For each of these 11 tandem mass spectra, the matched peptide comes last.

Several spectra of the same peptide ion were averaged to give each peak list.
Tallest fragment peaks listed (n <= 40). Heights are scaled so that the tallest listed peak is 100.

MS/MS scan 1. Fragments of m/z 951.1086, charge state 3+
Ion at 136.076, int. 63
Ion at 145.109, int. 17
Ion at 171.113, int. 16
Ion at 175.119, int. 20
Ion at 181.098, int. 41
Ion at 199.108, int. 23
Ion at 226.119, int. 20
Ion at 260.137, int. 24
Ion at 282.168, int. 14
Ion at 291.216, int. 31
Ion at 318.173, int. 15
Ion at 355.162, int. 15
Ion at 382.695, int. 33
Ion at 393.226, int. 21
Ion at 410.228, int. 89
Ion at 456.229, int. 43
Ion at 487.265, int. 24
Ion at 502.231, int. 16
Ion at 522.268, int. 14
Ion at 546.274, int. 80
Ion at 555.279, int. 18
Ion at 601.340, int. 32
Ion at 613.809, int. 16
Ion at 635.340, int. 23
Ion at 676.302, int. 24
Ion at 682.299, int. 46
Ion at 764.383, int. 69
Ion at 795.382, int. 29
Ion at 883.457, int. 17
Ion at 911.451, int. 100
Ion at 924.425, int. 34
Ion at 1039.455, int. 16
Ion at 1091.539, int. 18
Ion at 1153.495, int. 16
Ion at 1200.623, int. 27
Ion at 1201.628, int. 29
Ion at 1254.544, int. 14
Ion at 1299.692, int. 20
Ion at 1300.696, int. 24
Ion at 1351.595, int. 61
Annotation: 136.076 -> Imm-Y, 145.109 -> intact tag, 171.113 -> int PT-CO, 175.119 -> y_1, 181.098 -> int PT-H2O, 199.108 -> int PT, 226.119 -> int QP, 282.168 -> b_1, 318.173 -> b_4++, 355.162 -> int PQE, 382.695 -> b_5++, 393.226 -> y_3, 410.228 -> b_2, 456.229 -> b_6++, 502.231 -> int PQEF, 522.268 -> y_4, 546.274 -> b_8-H2O++, 555.279 -> b_8++, 635.340 -> b_4, 676.302 -> y_11++, 682.299 -> y_5, 764.383 -> b_5, 795.382 -> y_6, 883.457 -> a_6, 911.451 -> b_6, 924.425 -> y_7, 1039.455 -> y_8, 1091.539 -> b_8-H2O, 1153.495 -> y_9, 1254.544 -> y_10, 1351.595 -> y_11
What it could be: {"[iTRAQ4plex]-HQPQEFPTYVEPTNDEIC[Carbamidomethyl]EAFR": "confident, 99%"}
Elemental formula: C123[13C]3H183N32[15N]O41S | Cleavages seen: 16 of 21 | Order not fixed by the main ion series: P3-Q4, P7-T8, Y9-E11, A20-F21

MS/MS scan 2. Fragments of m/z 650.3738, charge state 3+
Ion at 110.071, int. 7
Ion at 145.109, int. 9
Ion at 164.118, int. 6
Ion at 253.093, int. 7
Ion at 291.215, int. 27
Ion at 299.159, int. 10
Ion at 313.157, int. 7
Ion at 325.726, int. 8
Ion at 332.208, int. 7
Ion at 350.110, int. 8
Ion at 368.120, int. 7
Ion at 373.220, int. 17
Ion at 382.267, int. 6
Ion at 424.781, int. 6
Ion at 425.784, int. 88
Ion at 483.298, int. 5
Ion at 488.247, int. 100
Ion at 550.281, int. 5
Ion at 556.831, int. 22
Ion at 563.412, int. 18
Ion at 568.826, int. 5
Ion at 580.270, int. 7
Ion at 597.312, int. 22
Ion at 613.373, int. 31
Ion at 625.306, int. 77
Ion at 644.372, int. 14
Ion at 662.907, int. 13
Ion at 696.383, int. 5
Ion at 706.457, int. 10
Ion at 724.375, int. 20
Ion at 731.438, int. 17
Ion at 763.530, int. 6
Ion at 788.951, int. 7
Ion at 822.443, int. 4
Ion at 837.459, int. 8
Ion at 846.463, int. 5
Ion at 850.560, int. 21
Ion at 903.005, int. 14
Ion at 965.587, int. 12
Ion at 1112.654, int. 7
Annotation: 110.071 -> Imm-H, 145.109 -> intact tag, 253.093 -> int DH, 291.215 -> y_1, 313.157 -> b_4++, 325.726 -> y_3++, 368.120 -> int DDH, 373.220 -> b_2, 382.267 -> y_4++, 425.784 -> y_5++, 483.298 -> y_6++, 488.247 -> b_3, 550.281 -> b_8++, 556.831 -> y_7++, 563.412 -> y_2, 597.312 -> a_4, 613.373 -> y_8++, 625.306 -> b_4, 644.372 -> precursor-H2O+++, 662.907 -> y_9++, 696.383 -> a_5, 724.375 -> b_5, 731.438 -> y_10++, 763.530 -> y_4, 788.951 -> y_11++, 837.459 -> b_6, 846.463 -> y_12++, 850.560 -> y_5, 965.587 -> y_6, 1112.654 -> y_7
What it could be: {"[iTRAQ4plex]-IDDHVIFDSLSK[iTRAQ4plex]K[iTRAQ4plex]": "confident, 99%"}
Elemental formula: C80[13C]9H145N20[15N]3O25 | Cleavages seen: 12 of 12 | Order not fixed by the main ion series: none

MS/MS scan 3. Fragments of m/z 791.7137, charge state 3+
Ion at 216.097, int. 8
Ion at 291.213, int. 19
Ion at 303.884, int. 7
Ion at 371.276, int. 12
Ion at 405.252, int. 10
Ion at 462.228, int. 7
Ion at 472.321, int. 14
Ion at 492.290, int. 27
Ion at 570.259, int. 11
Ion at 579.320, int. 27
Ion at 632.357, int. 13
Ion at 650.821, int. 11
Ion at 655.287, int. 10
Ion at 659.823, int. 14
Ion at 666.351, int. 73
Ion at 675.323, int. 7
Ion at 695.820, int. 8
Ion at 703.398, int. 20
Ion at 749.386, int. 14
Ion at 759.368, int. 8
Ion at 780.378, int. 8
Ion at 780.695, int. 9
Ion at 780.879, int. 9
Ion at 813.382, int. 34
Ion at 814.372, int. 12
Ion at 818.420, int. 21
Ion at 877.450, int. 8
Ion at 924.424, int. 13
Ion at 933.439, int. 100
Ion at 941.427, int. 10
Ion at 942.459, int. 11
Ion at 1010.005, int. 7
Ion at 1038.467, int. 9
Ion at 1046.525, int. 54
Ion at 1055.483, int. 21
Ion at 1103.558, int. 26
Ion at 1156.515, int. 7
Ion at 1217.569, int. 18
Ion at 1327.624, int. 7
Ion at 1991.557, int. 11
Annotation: 216.097 -> int NT, 291.213 -> y_1, 371.276 -> b_2, 405.252 -> y_2, 462.228 -> y_7-H2O++, 472.321 -> b_3, 492.290 -> y_3, 570.259 -> y_9-NH3++, 579.320 -> y_4, 632.357 -> b_4, 655.287 -> y_11-H2O++, 666.351 -> y_5, 703.398 -> b_5, 749.386 -> y_6-CH4SO, 813.382 -> y_6, 814.372 -> y_6 isotope, 818.420 -> b_6, 877.450 -> y_7-CH4SO, 924.424 -> y_7-NH3, 933.439 -> b_7, 941.427 -> y_7, 1038.467 -> y_8-NH3, 1046.525 -> b_8, 1055.483 -> y_8, 1103.558 -> b_9, 1156.515 -> y_9, 1217.569 -> b_10, 1327.624 -> y_11
What it could be: {"[iTRAQ4plex]-LLTC[Carbamidomethyl]ADDIGNTNQM[Oxidation]SSSNK[iTRAQ4plex]": "confident, 99%"}
Elemental formula: C89[13C]6H161N27[15N]2O37S2 | Cleavages seen: 17 of 18 | Order not fixed by the main ion series: L1-L2

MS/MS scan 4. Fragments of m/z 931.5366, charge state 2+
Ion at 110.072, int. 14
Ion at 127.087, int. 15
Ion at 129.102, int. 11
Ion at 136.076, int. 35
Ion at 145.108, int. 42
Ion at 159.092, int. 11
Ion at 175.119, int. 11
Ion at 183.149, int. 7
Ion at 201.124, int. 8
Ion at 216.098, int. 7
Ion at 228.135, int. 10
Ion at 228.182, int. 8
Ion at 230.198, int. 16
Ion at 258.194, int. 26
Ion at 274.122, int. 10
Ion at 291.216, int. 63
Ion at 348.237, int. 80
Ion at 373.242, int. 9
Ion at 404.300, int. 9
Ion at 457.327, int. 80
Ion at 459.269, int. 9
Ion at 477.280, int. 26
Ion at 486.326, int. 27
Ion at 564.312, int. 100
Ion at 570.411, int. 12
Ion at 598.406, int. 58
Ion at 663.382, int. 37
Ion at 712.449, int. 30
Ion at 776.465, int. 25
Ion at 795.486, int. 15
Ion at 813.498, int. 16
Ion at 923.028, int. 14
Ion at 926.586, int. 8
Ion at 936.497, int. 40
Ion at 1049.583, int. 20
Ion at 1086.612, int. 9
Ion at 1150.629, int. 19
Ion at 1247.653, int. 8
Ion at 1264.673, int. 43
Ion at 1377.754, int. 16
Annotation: 145.108 -> intact tag, 216.098 -> int NT, 228.135 -> int NL, 230.198 -> a_1, 258.194 -> b_1, 274.122 -> int LC[Carbamidomethyl], 291.216 -> y_1, 348.237 -> y_2, 457.327 -> a_3, 459.269 -> y_3-H2O, 477.280 -> y_3, 564.312 -> y_4, 570.411 -> a_4, 598.406 -> b_4, 663.382 -> y_5, 712.449 -> b_5, 776.465 -> y_6, 795.486 -> b_6-H2O, 813.498 -> b_6, 923.028 -> precursor-NH3++, 926.586 -> b_7, 936.497 -> y_7, 1049.583 -> y_8, 1086.612 -> b_8, 1150.629 -> y_9, 1247.653 -> y_10-NH3, 1264.673 -> y_10, 1377.754 -> y_11
What it could be: {"[iTRAQ4plex]-LNLINTLC[Carbamidomethyl]LVSEGK[iTRAQ4plex]": "confident, 99%"}
Elemental formula: C76[13C]6H144N20[15N]2O24S | Cleavages seen: 12 of 13 | Order not fixed by the main ion series: N2-L3

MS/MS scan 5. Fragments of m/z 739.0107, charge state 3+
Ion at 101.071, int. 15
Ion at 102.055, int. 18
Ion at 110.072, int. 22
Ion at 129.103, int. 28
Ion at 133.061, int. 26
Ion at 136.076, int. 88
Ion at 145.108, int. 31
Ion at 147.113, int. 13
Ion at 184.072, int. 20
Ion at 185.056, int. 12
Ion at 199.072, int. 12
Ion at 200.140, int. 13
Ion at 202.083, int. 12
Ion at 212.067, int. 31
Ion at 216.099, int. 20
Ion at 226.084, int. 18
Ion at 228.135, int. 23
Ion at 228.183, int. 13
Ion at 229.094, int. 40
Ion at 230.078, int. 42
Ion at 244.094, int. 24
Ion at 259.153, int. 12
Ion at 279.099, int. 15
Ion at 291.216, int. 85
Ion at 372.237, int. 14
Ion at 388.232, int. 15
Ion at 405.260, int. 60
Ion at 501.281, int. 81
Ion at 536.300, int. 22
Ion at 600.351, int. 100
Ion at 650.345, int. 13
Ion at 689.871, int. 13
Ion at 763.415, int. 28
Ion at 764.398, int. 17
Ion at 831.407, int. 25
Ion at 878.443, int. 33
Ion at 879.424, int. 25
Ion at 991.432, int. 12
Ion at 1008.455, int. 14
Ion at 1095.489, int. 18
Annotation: 101.071 -> Imm-Q, 102.055 -> Imm-E, 136.076 -> Imm-Y, 145.108 -> intact tag, 202.083 -> int DN-CO, 216.099 -> int QS, 226.084 -> int NE-H2O, 229.094 -> int NN, 230.078 -> int DN, 244.094 -> int NE, 279.099 -> int YD, 291.216 -> y_1, 372.237 -> b_2, 388.232 -> y_2-NH3, 405.260 -> y_2, 501.281 -> b_3, 536.300 -> y_3, 600.351 -> b_4, 650.345 -> y_4, 763.415 -> b_5, 878.443 -> b_6, 879.424 -> y_6, 991.432 -> y_7-NH3, 1008.455 -> y_7, 1095.489 -> y_8
What it could be: {"[iTRAQ4plex]-LNEVYDNQSEDNNMNK[iTRAQ4plex]": "confident, 99%"}
Elemental formula: C85[13C]6H143N25[15N]2O35S | Cleavages seen: 12 of 15 | Order not fixed by the main ion series: L1-N2, N7-Q8, D11-N12

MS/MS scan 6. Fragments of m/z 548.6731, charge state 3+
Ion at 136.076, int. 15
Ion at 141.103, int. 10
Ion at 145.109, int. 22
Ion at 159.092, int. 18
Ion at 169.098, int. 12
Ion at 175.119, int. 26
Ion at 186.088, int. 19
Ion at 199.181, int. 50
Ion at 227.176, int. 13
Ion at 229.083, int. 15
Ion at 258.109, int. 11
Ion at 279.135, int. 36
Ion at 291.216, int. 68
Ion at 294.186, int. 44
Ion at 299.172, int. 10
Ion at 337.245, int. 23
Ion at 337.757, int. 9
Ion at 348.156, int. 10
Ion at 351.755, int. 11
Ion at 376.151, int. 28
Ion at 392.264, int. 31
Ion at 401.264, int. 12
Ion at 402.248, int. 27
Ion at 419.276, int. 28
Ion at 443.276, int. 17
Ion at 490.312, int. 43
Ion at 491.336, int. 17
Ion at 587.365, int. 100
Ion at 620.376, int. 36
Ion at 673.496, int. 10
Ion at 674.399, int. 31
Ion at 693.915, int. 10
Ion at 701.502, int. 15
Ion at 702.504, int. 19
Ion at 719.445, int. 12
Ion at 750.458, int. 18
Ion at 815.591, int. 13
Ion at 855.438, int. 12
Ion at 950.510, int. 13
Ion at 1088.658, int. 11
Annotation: 145.109 -> intact tag, 175.119 -> y_1, 337.245 -> y_4++, 443.276 -> b_3, 693.915 -> y_11++, 1088.658 -> y_8
What it could be: {"[iTRAQ4plex]-LNAISNVDK[iTRAQ4plex]LIR": "probable, 90%"}
Elemental formula: C67[13C]6H130N20[15N]2O20 | Cleavages seen: 5 of 11 | Order not fixed by the main ion series: N2-A3, S5-D8, K9-I11

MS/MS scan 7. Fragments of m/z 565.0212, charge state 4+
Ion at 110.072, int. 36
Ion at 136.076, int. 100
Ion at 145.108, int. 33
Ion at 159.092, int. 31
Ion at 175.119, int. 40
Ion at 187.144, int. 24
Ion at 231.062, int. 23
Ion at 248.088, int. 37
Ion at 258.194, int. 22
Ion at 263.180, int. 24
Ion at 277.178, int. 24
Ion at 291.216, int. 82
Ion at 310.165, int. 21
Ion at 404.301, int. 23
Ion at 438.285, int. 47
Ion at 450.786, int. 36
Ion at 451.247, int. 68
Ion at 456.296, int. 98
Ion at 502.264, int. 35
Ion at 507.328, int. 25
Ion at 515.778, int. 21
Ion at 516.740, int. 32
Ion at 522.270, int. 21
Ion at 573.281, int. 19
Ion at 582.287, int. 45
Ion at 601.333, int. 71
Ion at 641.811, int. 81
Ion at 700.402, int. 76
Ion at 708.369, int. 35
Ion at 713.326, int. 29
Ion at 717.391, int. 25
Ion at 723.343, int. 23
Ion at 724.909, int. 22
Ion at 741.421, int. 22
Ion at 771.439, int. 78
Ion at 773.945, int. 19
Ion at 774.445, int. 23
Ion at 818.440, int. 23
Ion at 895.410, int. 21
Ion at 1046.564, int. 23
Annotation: 110.072 -> Imm-H, 136.076 -> Imm-Y, 145.108 -> intact tag, 258.194 -> b_1, 291.216 -> y_1, 451.247 -> y_2, 516.740 -> b_7++, 573.281 -> b_8++, 582.287 -> y_3, 641.811 -> b_9++, 713.326 -> y_4, 723.343 -> b_10++, 895.410 -> b_6
What it could be: {"[iTRAQ4plex]-LC[Carbamidomethyl]SFENHIHYVMMC[Carbamidomethyl]K[iTRAQ4plex]": "confident, 99%"}
Elemental formula: C93[13C]6H153N25[15N]2O25S4 | Cleavages seen: 10 of 14 | Order not fixed by the main ion series: C2-N6

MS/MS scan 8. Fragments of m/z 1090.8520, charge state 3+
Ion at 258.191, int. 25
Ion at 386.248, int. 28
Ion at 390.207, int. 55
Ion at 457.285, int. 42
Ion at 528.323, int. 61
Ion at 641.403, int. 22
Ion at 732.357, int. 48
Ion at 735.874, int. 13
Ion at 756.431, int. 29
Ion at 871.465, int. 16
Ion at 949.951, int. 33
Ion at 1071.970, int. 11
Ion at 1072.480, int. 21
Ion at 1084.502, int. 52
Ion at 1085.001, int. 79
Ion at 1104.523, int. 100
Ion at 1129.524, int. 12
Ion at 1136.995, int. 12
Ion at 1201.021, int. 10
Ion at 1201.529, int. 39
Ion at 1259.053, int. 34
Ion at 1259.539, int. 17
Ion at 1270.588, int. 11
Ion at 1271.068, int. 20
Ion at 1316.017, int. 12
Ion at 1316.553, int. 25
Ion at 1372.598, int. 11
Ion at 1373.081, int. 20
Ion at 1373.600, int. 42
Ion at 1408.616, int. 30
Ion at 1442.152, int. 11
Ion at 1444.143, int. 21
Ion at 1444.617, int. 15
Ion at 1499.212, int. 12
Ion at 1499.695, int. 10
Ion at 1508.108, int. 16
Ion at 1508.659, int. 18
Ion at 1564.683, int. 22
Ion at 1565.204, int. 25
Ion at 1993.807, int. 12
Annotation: 258.191 -> b_1, 386.248 -> b_2, 390.207 -> y_4, 457.285 -> b_3, 528.323 -> b_4, 641.403 -> b_5, 732.357 -> y_8, 735.874 -> b_13++, 756.431 -> b_6, 871.465 -> b_7, 949.951 -> b_17++, 1104.523 -> y_12, 1129.524 -> b_9, 1201.529 -> y_13-NH3
What it could be: {"[iTRAQ4plex]-LQAALDDEEAGGRPAMEPGNGSLDLGGDSAGR": "probable, 90%"}
Elemental formula: C130[13C]3H216N41[15N]O52S | Cleavages seen: 13 of 31 | Order not fixed by the main ion series: A10-R13, P14-E17, P18-N20, G21-D24, L25-D28, S29-R32

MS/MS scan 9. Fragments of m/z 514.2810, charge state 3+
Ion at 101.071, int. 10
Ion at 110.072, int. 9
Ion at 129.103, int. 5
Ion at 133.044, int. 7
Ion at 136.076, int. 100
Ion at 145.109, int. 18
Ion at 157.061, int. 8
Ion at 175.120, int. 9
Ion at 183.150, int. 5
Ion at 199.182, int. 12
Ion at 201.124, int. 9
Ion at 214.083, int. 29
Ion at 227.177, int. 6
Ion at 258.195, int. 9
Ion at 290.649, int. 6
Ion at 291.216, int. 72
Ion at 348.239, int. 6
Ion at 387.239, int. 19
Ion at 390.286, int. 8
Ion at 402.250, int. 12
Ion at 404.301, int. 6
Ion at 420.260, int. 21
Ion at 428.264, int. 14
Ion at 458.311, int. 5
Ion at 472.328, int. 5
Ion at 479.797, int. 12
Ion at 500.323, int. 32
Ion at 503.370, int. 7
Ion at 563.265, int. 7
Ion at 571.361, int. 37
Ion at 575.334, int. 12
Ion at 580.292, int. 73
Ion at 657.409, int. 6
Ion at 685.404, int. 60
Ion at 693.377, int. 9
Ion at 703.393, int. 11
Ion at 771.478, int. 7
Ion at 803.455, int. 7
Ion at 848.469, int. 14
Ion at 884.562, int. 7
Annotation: 133.044 -> Imm-C(cam), 136.076 -> Imm-Y, 145.109 -> intact tag, 258.195 -> b_1, 290.649 -> y_3++, 291.216 -> y_1, 387.239 -> b_2, 402.250 -> y_2-H2O, 420.260 -> y_2, 472.328 -> a_3, 500.323 -> b_3, 563.265 -> y_3-NH3, 571.361 -> b_4, 580.292 -> y_3, 657.409 -> a_5, 685.404 -> b_5, 693.377 -> y_4, 848.469 -> b_6
What it could be: {"[iTRAQ4plex]-LELANYIC[Carbamidomethyl]EK[iTRAQ4plex]": "confident, 99%"}
Elemental formula: C63[13C]6H113N15[15N]2O20S | Cleavages seen: 9 of 9 | Order not fixed by the main ion series: none

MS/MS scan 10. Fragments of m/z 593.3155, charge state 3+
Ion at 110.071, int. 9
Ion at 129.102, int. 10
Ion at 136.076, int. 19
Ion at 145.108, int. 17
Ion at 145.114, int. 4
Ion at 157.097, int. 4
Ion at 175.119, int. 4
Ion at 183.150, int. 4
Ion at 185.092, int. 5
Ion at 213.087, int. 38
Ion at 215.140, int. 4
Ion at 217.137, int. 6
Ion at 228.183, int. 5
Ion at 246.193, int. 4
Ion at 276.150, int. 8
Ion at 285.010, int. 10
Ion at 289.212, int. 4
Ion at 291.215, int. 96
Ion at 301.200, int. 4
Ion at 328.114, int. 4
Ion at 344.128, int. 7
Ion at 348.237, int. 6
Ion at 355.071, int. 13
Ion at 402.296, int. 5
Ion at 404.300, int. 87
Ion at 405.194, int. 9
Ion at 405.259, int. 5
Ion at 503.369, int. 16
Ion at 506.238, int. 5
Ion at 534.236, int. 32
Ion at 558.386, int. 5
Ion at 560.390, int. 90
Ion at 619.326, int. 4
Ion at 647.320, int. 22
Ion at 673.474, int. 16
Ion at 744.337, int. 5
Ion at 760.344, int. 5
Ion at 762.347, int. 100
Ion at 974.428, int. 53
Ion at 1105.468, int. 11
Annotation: 129.102 -> int GV-CO, 145.108 -> intact tag, 157.097 -> int GV, 185.092 -> int DP-CO, 213.087 -> int DP, 276.150 -> b_1, 291.215 -> y_1, 328.114 -> int DPD, 344.128 -> int PDM, 404.300 -> y_2, 405.194 -> b_2, 503.369 -> y_3, 506.238 -> a_3, 534.236 -> b_3, 560.390 -> y_4, 619.326 -> a_4, 647.320 -> b_4, 673.474 -> y_5, 744.337 -> b_5-H2O, 762.347 -> b_5, 974.428 -> b_7, 1105.468 -> b_8
What it could be: {"[iTRAQ4plex]-MEELDPDMLGVLK[iTRAQ4plex]": "confident, 99%"}
Elemental formula: C72[13C]6H132N16[15N]2O24S2 | Cleavages seen: 11 of 12 | Order not fixed by the main ion series: P6-D7

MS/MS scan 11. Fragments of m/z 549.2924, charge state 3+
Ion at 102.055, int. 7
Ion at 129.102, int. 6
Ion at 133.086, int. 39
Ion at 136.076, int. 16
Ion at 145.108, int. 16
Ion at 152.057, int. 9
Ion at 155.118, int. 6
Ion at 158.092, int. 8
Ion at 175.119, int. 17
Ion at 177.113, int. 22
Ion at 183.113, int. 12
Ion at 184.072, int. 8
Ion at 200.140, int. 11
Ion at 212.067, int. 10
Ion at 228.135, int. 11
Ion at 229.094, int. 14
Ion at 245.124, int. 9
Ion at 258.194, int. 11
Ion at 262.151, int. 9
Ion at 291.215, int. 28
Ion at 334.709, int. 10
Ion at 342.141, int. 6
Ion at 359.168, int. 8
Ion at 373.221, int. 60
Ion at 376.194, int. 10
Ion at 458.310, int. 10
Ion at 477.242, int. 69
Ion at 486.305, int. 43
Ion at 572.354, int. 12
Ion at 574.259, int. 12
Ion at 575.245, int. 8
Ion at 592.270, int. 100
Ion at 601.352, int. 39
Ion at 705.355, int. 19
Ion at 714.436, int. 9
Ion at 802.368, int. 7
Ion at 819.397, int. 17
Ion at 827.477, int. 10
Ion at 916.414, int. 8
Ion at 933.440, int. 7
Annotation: 145.108 -> intact tag, 158.092 -> y_1-NH3, 175.119 -> y_1, 200.140 -> int LN-CO, 228.135 -> int LN, 229.094 -> int NN, 245.124 -> y_2-NH3, 258.194 -> b_1, 262.151 -> y_2, 359.168 -> y_3-NH3, 373.221 -> b_2, 376.194 -> y_3, 458.310 -> a_3, 477.242 -> y_4, 486.305 -> b_3, 574.259 -> y_5-H2O, 575.245 -> y_5-NH3, 592.270 -> y_5, 705.355 -> y_6, 802.368 -> y_7-NH3, 819.397 -> y_7, 827.477 -> b_6, 916.414 -> y_8-NH3, 933.440 -> y_8
What it could be: {"[iTRAQ4plex]-IDLNINNIDTNSR": "confident, 99%"}
Elemental formula: C65[13C]3H116N21[15N]O25 | Cleavages seen: 11 of 12 | Order not fixed by the main ion series: N4-I5

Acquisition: Sample: Plasmodium falciparum. Fragmentation was carried out by HCD.